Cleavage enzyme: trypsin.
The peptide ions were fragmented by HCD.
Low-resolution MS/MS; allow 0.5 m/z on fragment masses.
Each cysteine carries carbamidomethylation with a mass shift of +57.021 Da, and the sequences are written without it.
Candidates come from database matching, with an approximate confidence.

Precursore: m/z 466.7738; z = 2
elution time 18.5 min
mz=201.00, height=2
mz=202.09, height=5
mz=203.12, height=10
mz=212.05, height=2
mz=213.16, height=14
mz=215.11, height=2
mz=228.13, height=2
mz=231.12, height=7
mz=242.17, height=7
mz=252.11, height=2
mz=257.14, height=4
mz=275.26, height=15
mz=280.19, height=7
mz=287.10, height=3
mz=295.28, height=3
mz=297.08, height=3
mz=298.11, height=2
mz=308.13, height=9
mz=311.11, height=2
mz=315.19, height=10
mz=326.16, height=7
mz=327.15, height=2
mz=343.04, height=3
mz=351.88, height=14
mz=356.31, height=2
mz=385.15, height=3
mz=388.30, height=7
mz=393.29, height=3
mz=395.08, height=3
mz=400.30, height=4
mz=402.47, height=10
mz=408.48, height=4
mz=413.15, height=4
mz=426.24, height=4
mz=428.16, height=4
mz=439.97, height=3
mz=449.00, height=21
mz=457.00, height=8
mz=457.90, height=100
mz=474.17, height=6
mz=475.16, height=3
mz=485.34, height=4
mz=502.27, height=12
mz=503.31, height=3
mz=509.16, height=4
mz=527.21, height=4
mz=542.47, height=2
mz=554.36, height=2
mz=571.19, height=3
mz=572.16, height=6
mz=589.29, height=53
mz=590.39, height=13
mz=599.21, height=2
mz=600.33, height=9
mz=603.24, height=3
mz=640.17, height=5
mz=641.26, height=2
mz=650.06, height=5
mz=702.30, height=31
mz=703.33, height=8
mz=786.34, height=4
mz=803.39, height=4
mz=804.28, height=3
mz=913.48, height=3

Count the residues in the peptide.
Residue count: 8.

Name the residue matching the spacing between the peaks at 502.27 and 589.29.
Gap 87.02: serine (S), residue mass 87.03.

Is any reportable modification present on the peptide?
Modifications to report: none.

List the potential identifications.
{"ETLSNLKK": "very high, 99%"}

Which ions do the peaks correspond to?
* 203.12 = a2
* 213.16 = b2-H2O
* 231.12 = b2
* 257.14 = y2-H2O
* 275.26 = y2
* 326.16 = b3-H2O
* 351.88 = y6 2+
* 388.30 = y3
* 402.47 = y7 2+
* 413.15 = b4-H2O
* 457.90 = precursor-H2O 2+
* 485.34 = y4-NH3
* 502.27 = y4
* 503.31 = y4 iso1
* 527.21 = b5-H2O
* 589.29 = y5
* 590.39 = y5 iso1
* 702.30 = y6
* 703.33 = y6 iso1
* 786.34 = b7
* 803.39 = y7
* 804.28 = y7 iso1